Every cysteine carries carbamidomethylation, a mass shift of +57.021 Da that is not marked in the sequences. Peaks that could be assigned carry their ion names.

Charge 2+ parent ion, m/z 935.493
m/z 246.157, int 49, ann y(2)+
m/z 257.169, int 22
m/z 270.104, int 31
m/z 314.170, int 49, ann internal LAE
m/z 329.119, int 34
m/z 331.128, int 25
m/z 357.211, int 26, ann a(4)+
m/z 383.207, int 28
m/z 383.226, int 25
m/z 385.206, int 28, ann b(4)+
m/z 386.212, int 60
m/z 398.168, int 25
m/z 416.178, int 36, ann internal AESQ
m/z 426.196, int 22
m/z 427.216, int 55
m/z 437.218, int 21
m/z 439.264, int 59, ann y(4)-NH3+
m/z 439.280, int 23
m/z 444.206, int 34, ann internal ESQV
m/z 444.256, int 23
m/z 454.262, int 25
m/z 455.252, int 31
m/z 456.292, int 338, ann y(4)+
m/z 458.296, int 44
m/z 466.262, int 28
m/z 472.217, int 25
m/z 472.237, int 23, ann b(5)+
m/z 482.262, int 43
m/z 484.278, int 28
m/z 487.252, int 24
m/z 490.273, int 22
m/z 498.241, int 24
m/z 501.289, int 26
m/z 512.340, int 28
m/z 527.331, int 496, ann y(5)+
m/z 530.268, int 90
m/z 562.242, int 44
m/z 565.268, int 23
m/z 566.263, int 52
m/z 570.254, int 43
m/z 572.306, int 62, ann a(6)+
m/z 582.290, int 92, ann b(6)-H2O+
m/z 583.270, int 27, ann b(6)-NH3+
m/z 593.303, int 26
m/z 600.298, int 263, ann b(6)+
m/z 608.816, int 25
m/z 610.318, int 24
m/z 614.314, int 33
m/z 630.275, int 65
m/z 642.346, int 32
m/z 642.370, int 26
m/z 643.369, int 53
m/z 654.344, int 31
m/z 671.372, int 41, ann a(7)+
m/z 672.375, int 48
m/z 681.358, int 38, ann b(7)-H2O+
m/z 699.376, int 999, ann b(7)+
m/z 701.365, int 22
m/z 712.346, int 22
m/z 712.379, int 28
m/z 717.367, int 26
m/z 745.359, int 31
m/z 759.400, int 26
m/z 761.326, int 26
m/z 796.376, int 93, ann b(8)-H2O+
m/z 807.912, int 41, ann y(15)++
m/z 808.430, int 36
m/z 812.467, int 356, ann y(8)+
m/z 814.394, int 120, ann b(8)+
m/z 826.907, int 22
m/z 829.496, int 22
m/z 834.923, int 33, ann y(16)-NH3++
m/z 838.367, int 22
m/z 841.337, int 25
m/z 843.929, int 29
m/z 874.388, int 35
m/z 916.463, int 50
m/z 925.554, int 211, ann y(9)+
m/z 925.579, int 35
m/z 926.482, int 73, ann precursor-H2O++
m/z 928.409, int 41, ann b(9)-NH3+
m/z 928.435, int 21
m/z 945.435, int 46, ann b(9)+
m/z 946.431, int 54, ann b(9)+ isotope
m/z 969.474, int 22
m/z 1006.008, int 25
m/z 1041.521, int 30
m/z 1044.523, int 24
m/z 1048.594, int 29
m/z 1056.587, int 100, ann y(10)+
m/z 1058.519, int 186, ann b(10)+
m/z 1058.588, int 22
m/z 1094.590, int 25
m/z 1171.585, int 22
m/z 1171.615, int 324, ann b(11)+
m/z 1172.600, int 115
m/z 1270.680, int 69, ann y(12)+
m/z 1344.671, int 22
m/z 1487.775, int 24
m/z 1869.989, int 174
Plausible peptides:
- ALAESQVDMLLGDAPIAR - 99%
Chemical formula: C80H136N22O27S
Matched intensity: 65%
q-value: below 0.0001
Organism: Caulobacter vibrioides
Observed mass: 1868.971 Da

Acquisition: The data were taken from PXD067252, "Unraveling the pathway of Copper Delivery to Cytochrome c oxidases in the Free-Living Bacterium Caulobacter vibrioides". The sample material stems from Caulobacter vibrioides NA1000. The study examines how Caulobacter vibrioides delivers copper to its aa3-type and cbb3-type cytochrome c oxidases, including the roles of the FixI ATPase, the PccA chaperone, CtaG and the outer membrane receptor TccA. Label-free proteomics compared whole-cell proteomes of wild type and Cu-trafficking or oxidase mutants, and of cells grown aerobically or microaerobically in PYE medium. Conditions of this sample: strain: NA1000; material: whole cells. Proteolytic enzyme: trypsin. Measurements were performed with timsTOF Pro as the instrument.